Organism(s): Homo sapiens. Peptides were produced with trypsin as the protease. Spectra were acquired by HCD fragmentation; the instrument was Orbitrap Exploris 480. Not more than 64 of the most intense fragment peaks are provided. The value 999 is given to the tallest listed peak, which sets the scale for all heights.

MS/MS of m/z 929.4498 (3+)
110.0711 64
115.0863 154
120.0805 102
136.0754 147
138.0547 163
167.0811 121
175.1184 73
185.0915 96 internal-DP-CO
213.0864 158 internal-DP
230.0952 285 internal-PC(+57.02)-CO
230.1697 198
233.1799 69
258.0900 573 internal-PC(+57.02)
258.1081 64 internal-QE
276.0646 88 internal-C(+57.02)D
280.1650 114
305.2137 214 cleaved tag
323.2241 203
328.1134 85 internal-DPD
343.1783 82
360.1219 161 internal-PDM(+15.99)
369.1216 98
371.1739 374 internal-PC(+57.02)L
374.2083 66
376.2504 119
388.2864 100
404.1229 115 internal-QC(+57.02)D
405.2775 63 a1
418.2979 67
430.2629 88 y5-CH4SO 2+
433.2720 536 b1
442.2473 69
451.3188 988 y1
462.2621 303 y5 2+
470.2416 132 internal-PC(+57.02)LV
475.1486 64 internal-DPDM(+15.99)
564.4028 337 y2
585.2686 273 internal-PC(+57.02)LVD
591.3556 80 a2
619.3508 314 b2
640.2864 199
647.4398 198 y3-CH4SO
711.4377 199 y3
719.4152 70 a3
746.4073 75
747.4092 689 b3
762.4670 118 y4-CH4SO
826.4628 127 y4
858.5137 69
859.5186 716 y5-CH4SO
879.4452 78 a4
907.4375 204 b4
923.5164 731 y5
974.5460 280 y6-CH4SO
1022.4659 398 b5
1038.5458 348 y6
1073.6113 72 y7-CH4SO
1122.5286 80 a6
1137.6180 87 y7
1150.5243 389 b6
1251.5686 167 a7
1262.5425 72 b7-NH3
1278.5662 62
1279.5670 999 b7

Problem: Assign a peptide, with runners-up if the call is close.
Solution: (+304.21)-QWQC(+57.02)DQEPC(+57.02)LVDPDM(+15.99)IK(+304.21)
Estimated confidence: very high

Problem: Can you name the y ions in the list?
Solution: y1, y2, y3, y4, y5, y6 and y7.

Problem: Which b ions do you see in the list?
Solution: b1, b2, b3, b4, b5, b6 and b7.

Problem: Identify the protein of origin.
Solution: Tubulointerstitial nephritis antigen-like (TINAGL1, Q9GZM7), residues 132 to 148.

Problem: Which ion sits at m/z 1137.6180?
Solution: Assignment for m/z 1137.6180: y7, i.e. the last 7 residues (VDPDMIK), charge 1+.